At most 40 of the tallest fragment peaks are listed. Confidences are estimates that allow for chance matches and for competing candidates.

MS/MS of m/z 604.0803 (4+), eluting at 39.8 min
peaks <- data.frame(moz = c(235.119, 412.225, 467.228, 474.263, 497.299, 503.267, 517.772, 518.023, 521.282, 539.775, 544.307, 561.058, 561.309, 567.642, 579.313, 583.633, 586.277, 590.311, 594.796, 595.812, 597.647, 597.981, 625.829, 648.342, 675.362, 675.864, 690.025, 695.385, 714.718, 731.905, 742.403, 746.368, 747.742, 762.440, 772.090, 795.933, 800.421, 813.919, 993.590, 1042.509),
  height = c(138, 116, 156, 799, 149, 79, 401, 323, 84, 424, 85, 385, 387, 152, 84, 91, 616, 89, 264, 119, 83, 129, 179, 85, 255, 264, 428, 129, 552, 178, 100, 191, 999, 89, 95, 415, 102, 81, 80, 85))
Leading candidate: TAVAKSHQGAIVAIENSERRIY
Confidence: 0.90
Also possible: none found
PTMs: none | Molecular formula: C104H173N33O33 | Precursor error: +2.0 ppm | Cleavages seen: 10 of 21 | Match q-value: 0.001
Marked peaks: y(20)^3+ at 747.74; y(19)^3+ at 714.72; b(16)^2+ at 795.93; y(20)^4+ M+1 at 561.31; y(20)^4+ at 561.06; y(11)^2+ M+1 at 675.86; y(11)^2+ at 675.36; y(10)^2+ at 625.83; y(12)^2+ at 731.91; b(7) at 695.39; b(8)^2+ at 412.23; y(9)^2+ at 590.31; y(17)^3+ at 648.34

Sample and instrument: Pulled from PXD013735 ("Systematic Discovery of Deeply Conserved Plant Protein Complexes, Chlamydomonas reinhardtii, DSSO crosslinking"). Material from Chlamydomonas reinhardtii was analysed. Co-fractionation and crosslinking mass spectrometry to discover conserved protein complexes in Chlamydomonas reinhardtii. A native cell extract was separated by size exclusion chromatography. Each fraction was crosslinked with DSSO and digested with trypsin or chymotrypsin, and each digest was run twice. Sample conditions: run type: fraction series; strain: UTEX 90; material: whole-cell native extract; treatment: DSSO crosslinking (0.5 mM, 1 hour); extract: size exclusion chromatography fraction of native extract; fraction: SEC fraction 14. Protease used: chymotrypsin. Instrument: Orbitrap Fusion Lumos, CID.